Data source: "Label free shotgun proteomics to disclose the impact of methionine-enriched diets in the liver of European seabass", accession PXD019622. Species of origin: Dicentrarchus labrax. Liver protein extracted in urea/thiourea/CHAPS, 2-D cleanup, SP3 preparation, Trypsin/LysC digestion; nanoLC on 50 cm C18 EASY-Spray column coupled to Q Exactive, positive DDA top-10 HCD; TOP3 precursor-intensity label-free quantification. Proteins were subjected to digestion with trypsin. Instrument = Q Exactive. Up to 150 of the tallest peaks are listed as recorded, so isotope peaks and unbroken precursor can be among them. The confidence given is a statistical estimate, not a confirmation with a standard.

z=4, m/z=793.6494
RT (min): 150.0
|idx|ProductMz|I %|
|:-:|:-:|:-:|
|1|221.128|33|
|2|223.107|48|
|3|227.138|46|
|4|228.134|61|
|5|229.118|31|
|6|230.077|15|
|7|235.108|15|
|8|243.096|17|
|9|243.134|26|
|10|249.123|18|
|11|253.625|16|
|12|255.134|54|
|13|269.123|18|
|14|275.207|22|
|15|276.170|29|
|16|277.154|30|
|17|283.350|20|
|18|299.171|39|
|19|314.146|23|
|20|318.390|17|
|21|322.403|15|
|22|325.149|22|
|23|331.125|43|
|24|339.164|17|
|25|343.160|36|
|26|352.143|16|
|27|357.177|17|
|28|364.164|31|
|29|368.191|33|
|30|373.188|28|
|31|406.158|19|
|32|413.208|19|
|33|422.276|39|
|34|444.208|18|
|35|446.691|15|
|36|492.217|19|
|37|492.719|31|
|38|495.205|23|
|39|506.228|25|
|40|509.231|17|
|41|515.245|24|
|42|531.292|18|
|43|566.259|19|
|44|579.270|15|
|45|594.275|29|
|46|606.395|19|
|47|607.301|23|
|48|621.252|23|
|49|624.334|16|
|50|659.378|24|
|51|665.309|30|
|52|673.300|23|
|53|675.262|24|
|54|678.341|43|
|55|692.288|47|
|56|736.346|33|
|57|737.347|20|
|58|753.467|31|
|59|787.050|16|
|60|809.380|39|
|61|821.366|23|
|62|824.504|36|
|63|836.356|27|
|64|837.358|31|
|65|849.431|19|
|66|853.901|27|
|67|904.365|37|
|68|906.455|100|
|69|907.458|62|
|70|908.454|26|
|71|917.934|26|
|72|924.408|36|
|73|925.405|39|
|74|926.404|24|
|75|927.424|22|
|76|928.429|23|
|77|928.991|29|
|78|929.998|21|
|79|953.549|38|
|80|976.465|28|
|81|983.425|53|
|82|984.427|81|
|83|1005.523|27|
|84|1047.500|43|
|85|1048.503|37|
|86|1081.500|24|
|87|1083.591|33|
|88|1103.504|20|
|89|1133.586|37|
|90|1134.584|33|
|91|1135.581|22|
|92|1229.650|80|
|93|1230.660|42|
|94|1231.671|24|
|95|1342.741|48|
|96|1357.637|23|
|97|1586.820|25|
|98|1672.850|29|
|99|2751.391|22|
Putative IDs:
1. LDNYDAPDIANIAISNELFEEAFAIFKK [99%]
Molecular formula: C146H219N33O46
Precursor mass error: -4.0 ppm
Share of listed intensity explained: 29%
Bonds covered: 16 of 27
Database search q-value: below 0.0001
Neutral mass: 3170.568 Da
Matched peaks:
* 229.118 = b2
* 275.207 = y2
* 299.171 = internal-IAN
* 325.149 = b3-H2O
* 331.125 = internal-SNE
* 339.164 = internal-NEL-H2O
* 343.160 = b3
* 357.177 = internal-NEL
* 406.158 = internal-FEE
* 422.276 = y3
* 444.208 = internal-ISNE
* 506.228 = b4
* 606.395 = y5
* 621.252 = b5
* 624.334 = internal-PDIANI
* 675.262 = b6-NH3
* 692.288 = b6
* 753.467 = y6
* 824.504 = y7
* 904.365 = b8
* 928.991 = y16^2
* 953.549 = y8
* 1229.650 = y10
* 1230.660 = y10 13C
* 1231.671 = y10 13C2
* 1342.741 = y11
* 1672.850 = y14